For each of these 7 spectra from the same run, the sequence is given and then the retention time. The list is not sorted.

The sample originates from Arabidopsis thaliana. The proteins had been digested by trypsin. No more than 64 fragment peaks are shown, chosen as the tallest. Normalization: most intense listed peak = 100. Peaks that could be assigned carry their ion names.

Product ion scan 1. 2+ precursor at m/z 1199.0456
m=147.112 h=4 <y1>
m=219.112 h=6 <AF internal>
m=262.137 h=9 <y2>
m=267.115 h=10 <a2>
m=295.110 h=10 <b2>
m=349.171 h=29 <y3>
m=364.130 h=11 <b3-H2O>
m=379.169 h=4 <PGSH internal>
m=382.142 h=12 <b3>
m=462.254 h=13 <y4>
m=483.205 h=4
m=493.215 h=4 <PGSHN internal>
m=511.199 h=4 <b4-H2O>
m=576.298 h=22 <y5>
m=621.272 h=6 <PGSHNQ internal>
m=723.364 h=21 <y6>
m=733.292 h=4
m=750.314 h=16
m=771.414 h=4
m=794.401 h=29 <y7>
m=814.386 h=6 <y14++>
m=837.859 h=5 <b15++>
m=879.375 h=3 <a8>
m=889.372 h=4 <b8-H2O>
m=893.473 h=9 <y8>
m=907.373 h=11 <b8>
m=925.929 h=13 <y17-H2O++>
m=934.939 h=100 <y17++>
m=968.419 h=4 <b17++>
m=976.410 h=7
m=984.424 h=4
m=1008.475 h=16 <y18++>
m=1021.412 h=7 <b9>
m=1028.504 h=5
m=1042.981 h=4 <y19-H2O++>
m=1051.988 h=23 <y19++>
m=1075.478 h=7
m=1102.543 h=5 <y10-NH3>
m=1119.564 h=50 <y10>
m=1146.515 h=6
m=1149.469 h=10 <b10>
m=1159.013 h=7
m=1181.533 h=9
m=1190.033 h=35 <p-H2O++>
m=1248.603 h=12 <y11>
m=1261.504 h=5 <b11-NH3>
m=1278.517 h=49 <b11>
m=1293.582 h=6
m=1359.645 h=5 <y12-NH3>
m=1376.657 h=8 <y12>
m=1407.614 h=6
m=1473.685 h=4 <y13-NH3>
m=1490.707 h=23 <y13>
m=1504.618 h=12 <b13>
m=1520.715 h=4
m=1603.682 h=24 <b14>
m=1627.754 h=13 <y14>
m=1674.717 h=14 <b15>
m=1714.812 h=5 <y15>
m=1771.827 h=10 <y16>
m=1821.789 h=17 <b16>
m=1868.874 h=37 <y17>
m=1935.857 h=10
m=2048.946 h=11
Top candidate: YMSFPGSHNQEPEVAFNISDK
P(correct): 99%
Lower-ranked matches: -
Retention time: 41.4 min

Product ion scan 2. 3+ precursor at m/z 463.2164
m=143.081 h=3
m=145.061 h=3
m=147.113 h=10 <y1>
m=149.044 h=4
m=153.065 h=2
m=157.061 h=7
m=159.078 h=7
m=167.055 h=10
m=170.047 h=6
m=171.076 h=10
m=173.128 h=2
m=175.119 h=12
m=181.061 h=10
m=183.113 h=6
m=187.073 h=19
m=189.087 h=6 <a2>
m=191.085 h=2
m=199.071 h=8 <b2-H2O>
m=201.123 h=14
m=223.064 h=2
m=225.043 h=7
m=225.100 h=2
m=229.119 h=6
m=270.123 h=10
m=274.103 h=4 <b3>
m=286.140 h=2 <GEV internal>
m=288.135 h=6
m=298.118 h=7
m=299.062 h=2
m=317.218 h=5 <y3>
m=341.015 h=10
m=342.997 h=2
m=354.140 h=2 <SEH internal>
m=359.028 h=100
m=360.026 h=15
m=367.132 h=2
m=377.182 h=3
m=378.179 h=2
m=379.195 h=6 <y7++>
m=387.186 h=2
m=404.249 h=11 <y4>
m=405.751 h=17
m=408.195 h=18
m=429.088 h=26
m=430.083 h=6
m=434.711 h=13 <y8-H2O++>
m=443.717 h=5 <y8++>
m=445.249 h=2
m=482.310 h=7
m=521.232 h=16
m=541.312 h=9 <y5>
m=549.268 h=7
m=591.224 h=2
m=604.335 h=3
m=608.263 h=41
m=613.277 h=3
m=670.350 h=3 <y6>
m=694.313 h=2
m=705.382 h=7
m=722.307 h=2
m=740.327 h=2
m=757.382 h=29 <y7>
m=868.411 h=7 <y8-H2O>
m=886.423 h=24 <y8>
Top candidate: ESGEVESEHSGLK
P(correct): 99%
Lower-ranked matches: -
Retention time: 28.4 min

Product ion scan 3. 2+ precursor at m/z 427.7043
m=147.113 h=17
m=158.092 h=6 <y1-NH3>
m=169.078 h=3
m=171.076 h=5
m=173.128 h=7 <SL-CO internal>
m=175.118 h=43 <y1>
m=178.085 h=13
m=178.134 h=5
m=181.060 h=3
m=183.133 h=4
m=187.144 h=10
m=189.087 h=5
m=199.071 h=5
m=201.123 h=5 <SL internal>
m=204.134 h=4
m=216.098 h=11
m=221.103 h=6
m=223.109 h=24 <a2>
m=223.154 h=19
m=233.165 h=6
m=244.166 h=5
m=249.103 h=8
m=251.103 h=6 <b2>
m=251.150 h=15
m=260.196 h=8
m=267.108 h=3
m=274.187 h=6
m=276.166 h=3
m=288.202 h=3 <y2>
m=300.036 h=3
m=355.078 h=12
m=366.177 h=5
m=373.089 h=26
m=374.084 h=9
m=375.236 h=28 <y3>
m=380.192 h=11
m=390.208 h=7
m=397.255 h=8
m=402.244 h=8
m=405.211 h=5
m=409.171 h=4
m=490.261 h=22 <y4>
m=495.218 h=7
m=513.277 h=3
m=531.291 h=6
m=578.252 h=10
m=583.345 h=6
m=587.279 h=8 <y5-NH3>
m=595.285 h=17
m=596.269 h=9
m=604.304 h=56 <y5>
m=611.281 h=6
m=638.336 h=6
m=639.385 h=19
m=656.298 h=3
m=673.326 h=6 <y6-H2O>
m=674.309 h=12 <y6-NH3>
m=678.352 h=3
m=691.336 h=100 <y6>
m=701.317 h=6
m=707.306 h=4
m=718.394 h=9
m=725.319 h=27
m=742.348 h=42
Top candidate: YSNDSLR
P(correct): 99%
Lower-ranked matches: -
Retention time: 29.1 min

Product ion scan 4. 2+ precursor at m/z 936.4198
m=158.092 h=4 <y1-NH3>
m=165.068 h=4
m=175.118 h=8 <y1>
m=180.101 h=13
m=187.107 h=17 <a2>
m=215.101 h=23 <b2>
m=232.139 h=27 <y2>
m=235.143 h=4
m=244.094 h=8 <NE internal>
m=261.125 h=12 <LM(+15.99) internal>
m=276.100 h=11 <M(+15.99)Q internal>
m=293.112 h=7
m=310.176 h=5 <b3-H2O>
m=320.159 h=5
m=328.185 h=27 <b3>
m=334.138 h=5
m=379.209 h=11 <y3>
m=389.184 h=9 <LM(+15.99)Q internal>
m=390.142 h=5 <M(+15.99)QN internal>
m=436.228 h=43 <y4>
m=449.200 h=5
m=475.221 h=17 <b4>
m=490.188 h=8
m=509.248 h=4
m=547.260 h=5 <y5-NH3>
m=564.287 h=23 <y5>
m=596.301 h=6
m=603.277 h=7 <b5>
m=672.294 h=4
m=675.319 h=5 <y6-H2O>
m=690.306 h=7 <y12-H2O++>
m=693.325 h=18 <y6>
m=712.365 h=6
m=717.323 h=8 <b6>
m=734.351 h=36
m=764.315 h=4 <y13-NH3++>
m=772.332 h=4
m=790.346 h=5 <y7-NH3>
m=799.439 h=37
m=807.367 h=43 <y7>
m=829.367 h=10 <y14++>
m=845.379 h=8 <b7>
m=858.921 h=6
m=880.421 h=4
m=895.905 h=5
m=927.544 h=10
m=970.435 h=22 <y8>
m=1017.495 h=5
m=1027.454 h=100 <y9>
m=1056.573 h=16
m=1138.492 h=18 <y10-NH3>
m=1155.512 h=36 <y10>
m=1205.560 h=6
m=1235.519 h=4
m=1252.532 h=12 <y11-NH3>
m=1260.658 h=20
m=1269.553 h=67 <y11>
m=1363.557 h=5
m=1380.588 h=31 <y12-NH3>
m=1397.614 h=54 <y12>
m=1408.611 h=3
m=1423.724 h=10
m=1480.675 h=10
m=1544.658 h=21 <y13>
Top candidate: DVLM(+15.99)QNQGYNEQGFGR
P(correct): 99%
Lower-ranked matches: -
Apparently also in the isolation window: GVYEYGFEKPSAIQQR, charge 2, m/z 936.47; its peaks: 320.159 b3, 449.200 b4, 799.439 y7, 1056.573 y9, 1260.658 y11, 1423.724 y12
Retention time: 38.0 min

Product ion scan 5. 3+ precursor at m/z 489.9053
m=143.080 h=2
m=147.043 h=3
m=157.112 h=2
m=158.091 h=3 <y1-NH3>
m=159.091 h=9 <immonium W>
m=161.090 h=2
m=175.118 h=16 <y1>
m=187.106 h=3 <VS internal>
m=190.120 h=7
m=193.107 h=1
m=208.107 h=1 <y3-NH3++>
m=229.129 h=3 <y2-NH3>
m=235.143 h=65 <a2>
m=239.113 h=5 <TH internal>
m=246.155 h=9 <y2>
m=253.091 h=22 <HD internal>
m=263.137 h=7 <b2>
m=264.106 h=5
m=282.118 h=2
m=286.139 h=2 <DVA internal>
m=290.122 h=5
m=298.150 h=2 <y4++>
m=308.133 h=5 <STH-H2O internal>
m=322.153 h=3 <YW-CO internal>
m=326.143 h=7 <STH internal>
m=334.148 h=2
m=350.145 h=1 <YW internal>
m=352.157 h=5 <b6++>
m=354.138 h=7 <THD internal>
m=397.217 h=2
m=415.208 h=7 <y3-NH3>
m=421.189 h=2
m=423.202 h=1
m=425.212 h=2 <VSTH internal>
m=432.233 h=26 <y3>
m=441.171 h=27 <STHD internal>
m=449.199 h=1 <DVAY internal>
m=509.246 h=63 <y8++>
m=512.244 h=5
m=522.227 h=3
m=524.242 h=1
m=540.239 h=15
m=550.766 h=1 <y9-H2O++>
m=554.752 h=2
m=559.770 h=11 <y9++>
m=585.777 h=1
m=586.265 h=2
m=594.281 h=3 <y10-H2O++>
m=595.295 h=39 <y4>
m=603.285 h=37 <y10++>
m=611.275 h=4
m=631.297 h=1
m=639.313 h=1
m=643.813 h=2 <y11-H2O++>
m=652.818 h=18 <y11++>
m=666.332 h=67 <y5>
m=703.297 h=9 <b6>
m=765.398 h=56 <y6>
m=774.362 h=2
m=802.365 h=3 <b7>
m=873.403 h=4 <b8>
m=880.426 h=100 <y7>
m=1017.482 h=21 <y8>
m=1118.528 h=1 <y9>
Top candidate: YVSTHDVAYWAR
P(correct): 99%
Lower-ranked matches: -
Retention time: 37.9 min

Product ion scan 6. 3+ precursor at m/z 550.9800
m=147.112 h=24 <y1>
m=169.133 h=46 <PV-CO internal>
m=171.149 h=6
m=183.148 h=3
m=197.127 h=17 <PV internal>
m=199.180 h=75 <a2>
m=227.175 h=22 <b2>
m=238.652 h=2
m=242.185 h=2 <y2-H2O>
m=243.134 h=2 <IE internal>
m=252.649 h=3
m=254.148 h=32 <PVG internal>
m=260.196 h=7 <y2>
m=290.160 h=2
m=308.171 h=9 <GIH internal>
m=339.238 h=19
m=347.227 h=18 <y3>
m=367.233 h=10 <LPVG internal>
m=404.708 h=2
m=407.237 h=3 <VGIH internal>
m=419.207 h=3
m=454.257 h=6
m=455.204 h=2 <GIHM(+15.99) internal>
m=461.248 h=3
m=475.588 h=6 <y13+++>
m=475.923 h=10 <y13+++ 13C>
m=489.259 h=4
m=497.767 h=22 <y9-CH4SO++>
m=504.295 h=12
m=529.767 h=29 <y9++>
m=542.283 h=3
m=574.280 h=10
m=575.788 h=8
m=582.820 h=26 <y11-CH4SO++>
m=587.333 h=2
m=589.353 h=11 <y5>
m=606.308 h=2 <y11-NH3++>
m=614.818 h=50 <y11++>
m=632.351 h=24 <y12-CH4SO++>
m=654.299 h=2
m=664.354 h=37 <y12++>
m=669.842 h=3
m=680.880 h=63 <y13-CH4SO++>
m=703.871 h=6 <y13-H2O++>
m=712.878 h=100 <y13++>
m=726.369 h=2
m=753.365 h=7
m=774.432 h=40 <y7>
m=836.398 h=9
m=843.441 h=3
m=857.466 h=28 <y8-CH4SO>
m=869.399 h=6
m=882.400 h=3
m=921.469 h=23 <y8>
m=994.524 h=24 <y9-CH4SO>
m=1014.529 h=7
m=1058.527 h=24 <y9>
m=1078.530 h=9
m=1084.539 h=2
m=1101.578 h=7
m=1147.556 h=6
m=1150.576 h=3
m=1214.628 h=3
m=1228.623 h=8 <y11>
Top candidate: ILPVGIHM(+15.99)GQIESIK
P(correct): 99%
Lower-ranked matches: -
Retention time: 40.1 min

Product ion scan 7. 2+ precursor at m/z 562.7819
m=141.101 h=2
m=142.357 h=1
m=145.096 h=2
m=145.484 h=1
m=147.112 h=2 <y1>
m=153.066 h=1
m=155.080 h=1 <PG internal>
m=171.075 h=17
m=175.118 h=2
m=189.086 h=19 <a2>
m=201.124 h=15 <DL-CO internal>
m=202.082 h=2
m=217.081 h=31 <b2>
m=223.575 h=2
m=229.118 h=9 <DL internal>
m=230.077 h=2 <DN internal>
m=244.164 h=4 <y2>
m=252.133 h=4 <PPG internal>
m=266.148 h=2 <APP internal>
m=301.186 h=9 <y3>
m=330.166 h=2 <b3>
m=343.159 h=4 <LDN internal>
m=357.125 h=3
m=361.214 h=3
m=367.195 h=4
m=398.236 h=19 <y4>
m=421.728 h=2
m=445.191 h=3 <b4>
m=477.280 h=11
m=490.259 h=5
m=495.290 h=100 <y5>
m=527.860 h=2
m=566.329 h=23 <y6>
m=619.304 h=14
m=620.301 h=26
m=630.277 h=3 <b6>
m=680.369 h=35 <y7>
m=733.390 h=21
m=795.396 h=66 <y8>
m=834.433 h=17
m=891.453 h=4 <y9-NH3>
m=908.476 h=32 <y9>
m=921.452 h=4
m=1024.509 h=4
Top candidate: TDLDNAPPGPK
P(correct): 99%
Lower-ranked matches: -
Apparently also in the isolation window: GGSSTIEESVR, charge 2, m/z 561.27; its peaks: 175.118 y1, 202.082 b3, 361.214 y3, 490.259 y4, 619.304 y5
Retention time: 31.5 min